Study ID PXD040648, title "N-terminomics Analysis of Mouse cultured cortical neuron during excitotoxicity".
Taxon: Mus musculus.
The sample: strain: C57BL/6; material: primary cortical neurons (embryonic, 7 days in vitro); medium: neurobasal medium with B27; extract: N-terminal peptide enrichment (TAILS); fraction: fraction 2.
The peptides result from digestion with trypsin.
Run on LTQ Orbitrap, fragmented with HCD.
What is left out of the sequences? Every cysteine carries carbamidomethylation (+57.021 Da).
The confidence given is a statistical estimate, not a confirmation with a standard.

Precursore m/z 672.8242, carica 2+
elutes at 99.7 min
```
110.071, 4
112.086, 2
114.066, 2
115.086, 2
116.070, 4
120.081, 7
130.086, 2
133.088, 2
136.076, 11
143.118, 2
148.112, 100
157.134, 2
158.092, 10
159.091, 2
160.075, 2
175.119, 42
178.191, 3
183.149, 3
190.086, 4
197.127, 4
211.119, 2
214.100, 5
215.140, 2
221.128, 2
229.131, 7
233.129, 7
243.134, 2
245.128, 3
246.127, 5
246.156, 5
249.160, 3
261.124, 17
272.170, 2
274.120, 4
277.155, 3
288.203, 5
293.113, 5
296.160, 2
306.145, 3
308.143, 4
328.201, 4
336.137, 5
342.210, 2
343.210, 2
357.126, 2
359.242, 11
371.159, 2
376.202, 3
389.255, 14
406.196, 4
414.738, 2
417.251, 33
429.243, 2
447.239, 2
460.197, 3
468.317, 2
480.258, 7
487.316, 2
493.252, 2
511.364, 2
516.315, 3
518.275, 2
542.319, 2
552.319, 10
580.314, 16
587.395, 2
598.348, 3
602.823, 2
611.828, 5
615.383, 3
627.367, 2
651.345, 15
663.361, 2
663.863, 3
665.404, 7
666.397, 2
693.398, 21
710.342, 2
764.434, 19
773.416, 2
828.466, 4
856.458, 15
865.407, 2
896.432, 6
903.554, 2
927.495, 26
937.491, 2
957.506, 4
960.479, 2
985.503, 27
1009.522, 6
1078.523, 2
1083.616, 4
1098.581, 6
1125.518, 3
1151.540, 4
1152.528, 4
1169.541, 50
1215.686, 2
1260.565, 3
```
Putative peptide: (+28.03)-FCIWTESAFR (85%)
PTMs: dimethylation on the N-terminus; Molecular formula: C63H89N15O16S; Theoretical neutral mass: 1343.6332 Da; Intensity explained: 37%; Bond coverage: 6 of 9; Taxon: Mus musculus
Peak identities:
175.119: y1
480.258: y4
710.342: y6
896.432: y7
1009.522: y8
1169.541: y9
336.137: b2
865.407: b6
158.092: y1-NH3
376.202: y3-NH3
1151.540: y9-H2O
1152.528: b9-H2O
148.112: a1
308.143: a2
306.145: int(SAF)
112.086: R-NH3 immonium
120.081: F immonium
159.091: W immonium